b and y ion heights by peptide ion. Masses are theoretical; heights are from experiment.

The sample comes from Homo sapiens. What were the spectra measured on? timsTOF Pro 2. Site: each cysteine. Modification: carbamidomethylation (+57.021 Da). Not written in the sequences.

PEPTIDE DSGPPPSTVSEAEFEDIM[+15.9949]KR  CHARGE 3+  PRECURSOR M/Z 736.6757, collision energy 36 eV
```
* 357.140:27 <b4>
* 454.193:19 <b5>
* 477.739:22 <y7++>
* 542.261:18 <y8++>
* 563.333:14 <y4>
* 577.779:11 <y9++>
* 678.360:11 <y5>
* 685.816:13 <y11++>
* 735.351:12 <y12++>
* 807.403:15 <y6>
* 877.917:18 <y15++>
* 926.443:100 <y16++>
* 954.471:4 <y7>
* 974.970:27 <y17++>
* 1003.480:21 <y18++>
* 1083.514:9 <y8>
* 1154.551:7 <y9>
```

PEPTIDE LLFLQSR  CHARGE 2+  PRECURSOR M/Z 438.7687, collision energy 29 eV
```
* 227.175:21 <b2>
* 374.244:14 <b3>
* 390.210:23 <y3>
* 487.328:24 <b4>
* 503.294:50 <y4>
* 650.362:100 <y5>
* 702.419:19 <b6>
* 763.446:46 <y6>
```

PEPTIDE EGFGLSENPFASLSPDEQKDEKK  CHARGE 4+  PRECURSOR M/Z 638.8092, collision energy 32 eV
```
* 558.780:100 <y9++>
* 591.277:67 <b6>
* 658.838:95 <y11++>
* 702.354:91 <y12++>
* 720.320:44 <b7>
* 737.873:60 <y13++>
* 775.431:49 <y6>
* 834.363:83 <b8>
* 859.933:63 <y15++>
* 904.473:41 <y7>
* 916.955:52 <y16++>
* 931.416:41 <b9>
* 1116.553:48 <y9>
* 1203.558:32 <b22++>
```

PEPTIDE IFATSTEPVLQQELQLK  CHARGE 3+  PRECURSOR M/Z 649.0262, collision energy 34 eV
```
* 260.197:58 <y2>
* 261.160:57 <b2>
* 388.255:53 <y3>
* 433.245:43 <b4>
* 500.295:70 <y8++>
* 501.340:97 <y4>
* 520.277:49 <b5>
* 598.356:69 <y10++>
* 621.324:51 <b6>
* 630.382:46 <y5>
* 662.877:47 <y11++>
* 750.367:57 <b7>
* 756.917:52 <y13++>
* 758.441:91 <y6>
* 842.959:41 <y15++>
* 847.420:42 <b8>
* 886.499:46 <y7>
* 946.488:40 <b9>
* 999.583:46 <y8>
* 1059.572:100 <b10>
* 1195.704:60 <y10>
```

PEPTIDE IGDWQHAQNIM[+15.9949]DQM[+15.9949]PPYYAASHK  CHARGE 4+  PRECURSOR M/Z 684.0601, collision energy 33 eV
```
* 442.241:93 <y4>
* 517.259:88 <y9++>
* 676.341:90 <y6>
* 785.837:100 <y13++>
* 808.374:88 <b7>
* 842.379:58 <y14++>
* 936.432:54 <b8>
* 936.457:82 <y8>
* 1033.510:70 <y9>
* 1050.475:93 <b9>
```